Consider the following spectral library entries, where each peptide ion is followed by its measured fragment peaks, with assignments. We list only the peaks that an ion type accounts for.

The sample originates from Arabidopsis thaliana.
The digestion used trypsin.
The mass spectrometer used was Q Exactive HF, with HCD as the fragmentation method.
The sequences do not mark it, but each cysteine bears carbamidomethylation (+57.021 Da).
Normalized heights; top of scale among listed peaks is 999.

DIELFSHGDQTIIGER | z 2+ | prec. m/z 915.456
175.119 267 y1
201.123 431 a2
229.118 530 b2
358.160 999 b3
361.183 389 y3
471.248 505 b4
474.268 129 y4
563.288 269 y10^2
606.803 111 y11^2
618.313 95 b5
736.884 168 y13^2
801.400 119 y14^2
816.460 122 y7
906.453 142 precursor-H2O^2
931.482 163 y8
988.514 719 y9
1125.573 458 y10
1212.598 793 y11
1359.659 393 y12
Confidence: firm, 99%

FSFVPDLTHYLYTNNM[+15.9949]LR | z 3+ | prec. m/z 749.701
110.072 103 imm. H
120.081 999 imm. F
175.119 63 y1
207.113 247 a2
213.086 66 PD internal
217.098 89 b2-H2O
235.108 384 b2
326.170 54 PDL internal
364.165 592 b3-H2O
382.177 209 b3
564.277 108 PDLTH internal
663.326 52 y5
670.820 52 y10^2
700.373 45 y6-CH4SO
727.343 110 PDLTHY internal
764.378 95 y6
777.888 56 y12^2
851.935 188 y14-CH4SO^2
875.429 67 y14-NH3^2
883.930 670 y14^2
927.438 135 y7
933.467 85 y15^2
1006.996 61 y16^2
1007.503 89 y16^2 M+1
1040.516 137 y8
1050.509 73 y17^2
1203.583 149 y9
1340.659 69 y10
Confidence: firm, 99%

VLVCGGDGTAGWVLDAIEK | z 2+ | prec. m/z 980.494
129.102 81 y1-H2O
130.086 72 y1-NH3
133.043 70 imm. C(cam)
147.113 100 y1
185.165 483 a2
213.160 999 b2
230.076 248 GGD internal
258.144 92 y2-H2O
260.106 217 VC internal
276.154 215 y2
312.228 314 b3
317.125 91 VCG internal
373.189 107 LVC internal
389.235 85 y3
390.107 210 CGGD internal
444.262 62 a4
460.276 239 y4
472.262 81 b4
575.306 316 y5
688.394 319 y6
787.453 219 y7
824.881 84 y16^2
874.415 58 y17^2
874.912 71 y17^2 M+1
930.449 64 b10
973.534 94 y8
1030.564 409 y9
1101.594 288 y10
1202.632 84 y11
1259.665 235 y12
1431.703 102 y14
1488.743 410 y15
1648.747 251 y16
Confidence: firm, 99%